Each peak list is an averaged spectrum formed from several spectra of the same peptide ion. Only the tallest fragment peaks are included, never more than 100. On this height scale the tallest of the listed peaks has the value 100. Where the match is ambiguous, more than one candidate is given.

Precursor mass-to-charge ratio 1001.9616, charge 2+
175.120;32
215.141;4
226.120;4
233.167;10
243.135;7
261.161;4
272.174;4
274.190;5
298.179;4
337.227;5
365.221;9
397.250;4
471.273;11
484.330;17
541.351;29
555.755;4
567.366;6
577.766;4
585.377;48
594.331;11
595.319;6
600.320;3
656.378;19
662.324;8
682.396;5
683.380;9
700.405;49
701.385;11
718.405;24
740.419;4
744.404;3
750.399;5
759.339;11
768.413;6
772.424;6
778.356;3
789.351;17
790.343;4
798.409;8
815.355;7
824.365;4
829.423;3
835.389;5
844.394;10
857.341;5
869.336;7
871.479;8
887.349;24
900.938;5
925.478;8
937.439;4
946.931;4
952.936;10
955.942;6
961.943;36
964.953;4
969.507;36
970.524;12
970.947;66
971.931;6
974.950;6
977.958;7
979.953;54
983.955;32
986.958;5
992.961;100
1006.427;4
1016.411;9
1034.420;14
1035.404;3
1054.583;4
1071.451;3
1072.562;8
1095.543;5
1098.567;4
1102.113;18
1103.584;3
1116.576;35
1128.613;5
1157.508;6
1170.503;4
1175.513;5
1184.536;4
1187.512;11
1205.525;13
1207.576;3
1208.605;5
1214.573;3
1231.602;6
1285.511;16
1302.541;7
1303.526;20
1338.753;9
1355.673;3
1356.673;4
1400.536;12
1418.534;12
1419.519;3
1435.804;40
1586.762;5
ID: ELLSQYDFPGDDTPIVR plus a potassium ion in place of a proton (+37.956 Da), site not determined
Assignment confidence: 0.99
Competing matches: none in contention
Fragment ions:
y1 175.12
y2 274.19
y4 484.33
y5-H2O 567.37
y5 585.38
y6-H2O 682.40
y6-NH3 683.38
y6 700.41
y7-NH3 798.41
y9 969.51
y9 13C 970.52
prec-H2O++ 992.96
a8 1006.43
b8-H2O 1016.41
b8 1034.42
y10-H2O 1098.57
y10 1116.58
b10-H2O 1170.50
y11-NH3 1214.57
y11 1231.60
b11-H2O 1285.51
b11 1303.53
b12-H2O 1400.54

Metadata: In terms of species, the sample is from Escherichia coli. The technique used to fragment the peptides was HCD.